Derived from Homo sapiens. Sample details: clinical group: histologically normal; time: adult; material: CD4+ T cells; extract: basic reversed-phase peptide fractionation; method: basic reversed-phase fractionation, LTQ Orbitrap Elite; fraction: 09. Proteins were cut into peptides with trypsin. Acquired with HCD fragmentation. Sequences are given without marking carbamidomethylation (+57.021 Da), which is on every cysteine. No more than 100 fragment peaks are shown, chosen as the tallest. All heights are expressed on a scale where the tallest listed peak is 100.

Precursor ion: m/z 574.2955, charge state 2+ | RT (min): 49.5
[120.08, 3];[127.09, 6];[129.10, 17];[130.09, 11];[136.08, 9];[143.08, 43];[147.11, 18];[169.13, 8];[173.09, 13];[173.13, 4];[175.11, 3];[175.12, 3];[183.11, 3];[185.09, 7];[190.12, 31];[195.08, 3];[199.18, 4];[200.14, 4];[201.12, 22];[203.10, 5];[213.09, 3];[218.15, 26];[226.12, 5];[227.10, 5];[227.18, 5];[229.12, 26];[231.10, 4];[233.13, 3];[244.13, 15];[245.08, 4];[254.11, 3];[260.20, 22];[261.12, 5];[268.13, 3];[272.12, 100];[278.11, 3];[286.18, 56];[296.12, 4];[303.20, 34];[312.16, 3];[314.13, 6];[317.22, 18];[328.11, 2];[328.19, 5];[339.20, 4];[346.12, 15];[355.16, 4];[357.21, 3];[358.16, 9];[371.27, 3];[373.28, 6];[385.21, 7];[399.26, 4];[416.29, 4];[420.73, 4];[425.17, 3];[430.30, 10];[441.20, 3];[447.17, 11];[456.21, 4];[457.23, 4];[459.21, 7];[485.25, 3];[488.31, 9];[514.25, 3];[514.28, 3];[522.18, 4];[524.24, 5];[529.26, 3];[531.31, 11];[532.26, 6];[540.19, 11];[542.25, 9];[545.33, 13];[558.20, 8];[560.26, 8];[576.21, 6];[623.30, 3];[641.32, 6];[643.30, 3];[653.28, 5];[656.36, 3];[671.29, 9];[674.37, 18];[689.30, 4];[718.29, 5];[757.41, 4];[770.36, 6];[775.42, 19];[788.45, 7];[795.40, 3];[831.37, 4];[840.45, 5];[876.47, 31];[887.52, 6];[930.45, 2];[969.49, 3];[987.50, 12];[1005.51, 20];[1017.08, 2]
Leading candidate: (+43.01)-VETTEDLVAK
P(correct): 0.99
Chemical formula: C48H82N12O20 | Monoisotopic mass: 1146.5768 Da | Precursor error: -0.3 ppm | Matched intensity: 55% | Cleavages seen: 9 of 9 | Protein: Electron transfer flavoprotein subunit beta (ETFB, P38117) | Species: Homo sapiens | Observed mass: 1146.576 Da | Residues the ladder does not order: none
Fragment assignments: 129.10 = y(1)-H2O, 130.09 = y(1)-NH3, 143.08 = b(1), 147.11 = y(1), 175.11 = TT-CO internal, 185.09 = TT-H2O internal, 200.14 = y(2)-H2O, 201.12 = y(2)-NH3, 203.10 = TT internal, 213.09 = ET-H2O internal, 218.15 = y(2), 229.12 = DL internal, 231.10 = ET internal, 244.13 = a(2), 245.08 = ED internal, 254.11 = b(2)-H2O, 272.12 = b(2), 317.22 = y(3), 328.11 = TED-H2O internal, 328.19 = DLV internal, 346.12 = TED internal, 355.16 = b(3)-H2O, 358.16 = EDL internal, 430.30 = y(4), 447.17 = TTED internal, 456.21 = b(4)-H2O, 457.23 = EDLV internal, 459.21 = TEDL internal, 545.33 = y(5), 656.36 = y(6)-H2O, 674.37 = y(6), 718.29 = b(6), 757.41 = y(7)-H2O, 775.42 = y(7), 831.37 = b(7), 876.47 = y(8), 930.45 = b(8), 987.50 = y(9)-H2O, 1005.51 = y(9)